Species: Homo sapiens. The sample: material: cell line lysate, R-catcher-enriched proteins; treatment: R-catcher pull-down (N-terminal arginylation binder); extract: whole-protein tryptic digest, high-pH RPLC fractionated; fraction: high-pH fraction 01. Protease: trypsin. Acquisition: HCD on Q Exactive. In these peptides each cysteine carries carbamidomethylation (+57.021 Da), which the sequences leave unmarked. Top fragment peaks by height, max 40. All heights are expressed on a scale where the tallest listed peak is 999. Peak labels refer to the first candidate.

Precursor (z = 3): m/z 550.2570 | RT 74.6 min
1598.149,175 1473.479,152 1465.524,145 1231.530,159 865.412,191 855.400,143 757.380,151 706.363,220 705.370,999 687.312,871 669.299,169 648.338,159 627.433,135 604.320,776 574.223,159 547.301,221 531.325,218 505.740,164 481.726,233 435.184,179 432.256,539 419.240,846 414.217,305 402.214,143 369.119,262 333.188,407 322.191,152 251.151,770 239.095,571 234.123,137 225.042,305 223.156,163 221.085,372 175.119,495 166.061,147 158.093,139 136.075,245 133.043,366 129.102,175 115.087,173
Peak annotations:
- immonium C(cam), 133.043
- immonium Y, 136.075
- y1-NH3, 158.093
- y1, 175.119
- a2, 223.156
- b2, 251.151
- y2, 322.191
- y3-NH3, 402.214
- b3, 414.217
- y3, 419.240
- y8++, 481.726
- y4, 547.301
- y5, 604.320
- b6-H2O, 669.299
- b6, 687.312
- y6, 705.370
- y7, 865.412
Proposed sequence: LHYGTDPCTGQPFR
ID confidence: confident
Modified residues: only the fixed ones; Molecular formula: C72H105N21O22S; Calculated mass: 1647.7464 Da; Precursor error: +1.7 ppm; Bond coverage: 10 of 13; Neutral mass: 1647.749 Da; Order not fixed by the main ion series: L1-H2, G4-D6